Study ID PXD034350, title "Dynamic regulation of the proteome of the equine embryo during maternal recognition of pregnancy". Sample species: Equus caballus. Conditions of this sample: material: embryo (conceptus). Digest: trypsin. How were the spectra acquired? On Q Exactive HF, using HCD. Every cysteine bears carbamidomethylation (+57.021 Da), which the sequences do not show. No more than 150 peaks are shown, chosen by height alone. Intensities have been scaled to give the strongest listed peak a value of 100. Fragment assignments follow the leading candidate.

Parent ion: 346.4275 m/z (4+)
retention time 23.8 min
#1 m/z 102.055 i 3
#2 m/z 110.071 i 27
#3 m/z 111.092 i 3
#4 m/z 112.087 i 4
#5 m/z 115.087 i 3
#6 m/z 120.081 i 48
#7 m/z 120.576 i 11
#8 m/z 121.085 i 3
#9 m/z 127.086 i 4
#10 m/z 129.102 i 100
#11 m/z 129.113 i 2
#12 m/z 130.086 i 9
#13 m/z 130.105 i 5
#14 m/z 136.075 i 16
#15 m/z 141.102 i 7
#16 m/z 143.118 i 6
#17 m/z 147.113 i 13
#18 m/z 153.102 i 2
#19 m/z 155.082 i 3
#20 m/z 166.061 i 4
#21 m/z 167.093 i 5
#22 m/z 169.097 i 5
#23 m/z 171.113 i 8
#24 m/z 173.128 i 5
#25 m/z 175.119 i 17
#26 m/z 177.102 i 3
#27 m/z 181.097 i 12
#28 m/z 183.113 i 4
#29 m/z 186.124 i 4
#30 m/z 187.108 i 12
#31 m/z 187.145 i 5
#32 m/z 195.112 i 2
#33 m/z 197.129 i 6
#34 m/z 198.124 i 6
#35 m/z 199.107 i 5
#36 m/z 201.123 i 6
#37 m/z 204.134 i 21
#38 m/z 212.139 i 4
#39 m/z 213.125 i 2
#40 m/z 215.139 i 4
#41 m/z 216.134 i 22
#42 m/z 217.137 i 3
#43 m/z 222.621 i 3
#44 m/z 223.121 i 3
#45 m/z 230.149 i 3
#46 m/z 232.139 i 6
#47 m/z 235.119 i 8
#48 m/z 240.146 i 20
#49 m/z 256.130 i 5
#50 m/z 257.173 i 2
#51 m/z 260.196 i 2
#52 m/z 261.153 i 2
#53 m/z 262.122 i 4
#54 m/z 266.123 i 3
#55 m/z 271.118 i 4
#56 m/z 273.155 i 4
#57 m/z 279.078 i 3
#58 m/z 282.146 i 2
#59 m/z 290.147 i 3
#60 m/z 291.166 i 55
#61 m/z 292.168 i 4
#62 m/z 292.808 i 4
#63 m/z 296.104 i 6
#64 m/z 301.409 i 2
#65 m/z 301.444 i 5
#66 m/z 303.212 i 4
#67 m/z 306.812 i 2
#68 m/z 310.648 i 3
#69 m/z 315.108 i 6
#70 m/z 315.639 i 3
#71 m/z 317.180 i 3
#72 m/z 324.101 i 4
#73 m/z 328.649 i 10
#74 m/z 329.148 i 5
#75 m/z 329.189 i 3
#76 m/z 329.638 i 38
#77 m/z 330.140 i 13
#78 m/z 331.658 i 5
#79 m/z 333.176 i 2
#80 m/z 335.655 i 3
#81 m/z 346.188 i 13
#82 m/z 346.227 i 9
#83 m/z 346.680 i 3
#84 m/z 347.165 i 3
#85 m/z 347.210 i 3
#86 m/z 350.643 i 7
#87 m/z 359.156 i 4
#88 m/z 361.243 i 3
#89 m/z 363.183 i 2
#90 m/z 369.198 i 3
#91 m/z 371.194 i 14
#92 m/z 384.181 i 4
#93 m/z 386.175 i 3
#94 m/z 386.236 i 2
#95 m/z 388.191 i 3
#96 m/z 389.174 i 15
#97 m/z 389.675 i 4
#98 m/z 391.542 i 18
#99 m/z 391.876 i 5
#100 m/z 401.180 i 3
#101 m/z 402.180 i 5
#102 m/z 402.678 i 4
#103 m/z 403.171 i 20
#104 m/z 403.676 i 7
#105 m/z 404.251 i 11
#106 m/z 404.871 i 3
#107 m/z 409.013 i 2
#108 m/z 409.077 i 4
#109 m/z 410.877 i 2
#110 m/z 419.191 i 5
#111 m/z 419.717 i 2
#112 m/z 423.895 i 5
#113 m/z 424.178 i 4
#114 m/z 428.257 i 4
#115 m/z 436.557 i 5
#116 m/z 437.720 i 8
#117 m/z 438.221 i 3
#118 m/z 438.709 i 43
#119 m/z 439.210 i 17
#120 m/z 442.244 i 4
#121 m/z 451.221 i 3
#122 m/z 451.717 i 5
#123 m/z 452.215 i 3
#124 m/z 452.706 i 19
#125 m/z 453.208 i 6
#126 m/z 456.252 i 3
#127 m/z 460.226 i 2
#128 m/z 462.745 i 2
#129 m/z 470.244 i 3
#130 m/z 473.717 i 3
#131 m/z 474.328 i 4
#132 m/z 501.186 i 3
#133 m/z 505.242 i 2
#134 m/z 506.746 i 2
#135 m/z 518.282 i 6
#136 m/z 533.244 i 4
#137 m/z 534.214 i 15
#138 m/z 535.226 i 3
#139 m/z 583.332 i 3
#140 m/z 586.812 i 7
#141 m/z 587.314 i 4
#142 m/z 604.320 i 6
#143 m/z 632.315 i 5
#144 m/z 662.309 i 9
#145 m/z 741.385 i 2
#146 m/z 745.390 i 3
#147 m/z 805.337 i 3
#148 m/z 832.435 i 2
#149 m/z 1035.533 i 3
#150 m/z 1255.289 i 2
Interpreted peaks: 102.055 [Imm-E], 112.087 [Imm-R-NH3], 120.081 [Imm-F], 121.085 [Imm-F iso1], 129.113 [Imm-R], 175.119 [y1], 212.139 [b2-H2O], 213.125 [b2-NH3], 230.149 [b2], 290.147 [y2], 317.180 [b3], 331.658 [y5 2+], 401.180 [y3-H2O], 419.191 [y3], 451.221 [y8-H2O 2+], 451.717 [y8-NH3 2+], 452.215 [y8-NH3 2+ iso1], 460.226 [y8 2+], 534.214 [y4], 662.309 [y5]
Top hit: KTSFGSLKDEDR [90%]
PTMs: none | Formula: C58H95N17O22 | Theoretical neutral mass: 1381.6838 Da | Bonds covered: 8 of 11 | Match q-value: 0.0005 | Residues whose order the peaks leave open: K1-T2, G5-L7